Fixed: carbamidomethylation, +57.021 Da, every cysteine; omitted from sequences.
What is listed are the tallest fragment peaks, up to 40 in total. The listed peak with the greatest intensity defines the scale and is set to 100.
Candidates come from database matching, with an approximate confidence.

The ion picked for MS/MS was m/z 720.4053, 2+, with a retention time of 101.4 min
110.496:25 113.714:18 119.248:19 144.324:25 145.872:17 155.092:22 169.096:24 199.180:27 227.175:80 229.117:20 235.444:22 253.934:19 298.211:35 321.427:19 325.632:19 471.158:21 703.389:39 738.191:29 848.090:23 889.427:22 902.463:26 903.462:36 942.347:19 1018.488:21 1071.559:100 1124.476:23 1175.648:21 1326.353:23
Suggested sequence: ILAAPAAEALNVMR
Posterior probability: 90%
Other candidates: nothing close
Mods: none
Formula: C63H110N18O18S
Monoisotopic mass: 1438.7966 Da
Error: -0.4 ppm
Explained intensity: 40%
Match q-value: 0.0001
Protein match: UDP-glucose ceramide glucosyltransferase-like 1 (UGGT1, A0A671YMB6)
Species: Sparus aurata
Residues whose order the peaks leave open: P5-A6, A7-E8, A9-R14
Assignments: 199.180 = a2; 227.175 = b2; 298.211 = b3; 703.389 = y6; 903.462 = y8; 1071.559 = y10

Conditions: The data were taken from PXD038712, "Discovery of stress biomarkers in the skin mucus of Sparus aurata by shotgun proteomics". Source organism: Sparus aurata. Recorded for this sample: material: skin mucus; treatment: hypoxia. The proteins were cleaved with trypsin. MS used: Q Exactive.